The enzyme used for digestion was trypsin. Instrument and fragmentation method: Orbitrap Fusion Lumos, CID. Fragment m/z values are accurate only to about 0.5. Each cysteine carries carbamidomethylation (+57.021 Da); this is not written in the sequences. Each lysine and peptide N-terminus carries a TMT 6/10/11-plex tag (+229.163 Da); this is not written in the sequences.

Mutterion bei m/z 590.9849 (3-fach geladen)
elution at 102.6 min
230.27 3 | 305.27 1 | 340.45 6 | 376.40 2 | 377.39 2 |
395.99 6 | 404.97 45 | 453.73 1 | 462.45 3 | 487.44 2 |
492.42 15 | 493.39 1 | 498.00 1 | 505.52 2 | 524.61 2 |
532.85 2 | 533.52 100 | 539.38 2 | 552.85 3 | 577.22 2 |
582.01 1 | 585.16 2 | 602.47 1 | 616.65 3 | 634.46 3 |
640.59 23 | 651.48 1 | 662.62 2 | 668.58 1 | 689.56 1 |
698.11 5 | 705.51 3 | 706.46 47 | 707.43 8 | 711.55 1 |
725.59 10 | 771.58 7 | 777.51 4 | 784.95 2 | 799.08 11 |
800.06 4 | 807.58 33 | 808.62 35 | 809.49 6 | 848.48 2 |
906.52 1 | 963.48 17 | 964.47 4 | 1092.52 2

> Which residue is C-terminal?
Arginine, symbol R.

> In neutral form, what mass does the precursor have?
By the relation M = (m/z − 1.00728) × 3, M is 1769.933 Da.

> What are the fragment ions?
{"y3++ +KFR": 340.45, "y4 +E": 808.62, "y4++": 404.97, "y5++ +D": 462.45, "y7++ +AA": 533.52, "y9++ +VD": 640.59, "y10++ +D": 698.11, "b2 +FD": 492.42, "b4 +VD": 706.46, "b5 +A": 777.51, "b6 +A": 848.48, "b7 +D": 963.48, "b9++ +EK": 725.59, "b10++ +F": 799.08, "precursor-H2O+++": 585.16, "b2 isotope": 493.39, "b4 isotope": 707.43, "y4 isotope": 809.49, "b7 isotope": 964.47}

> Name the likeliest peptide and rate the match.
FDVDAADEKFR, probability 0.99

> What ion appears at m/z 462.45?
m/z 462.45 is labelled y5++, which refers to the last 5 residues (DEKFR), charge 2+.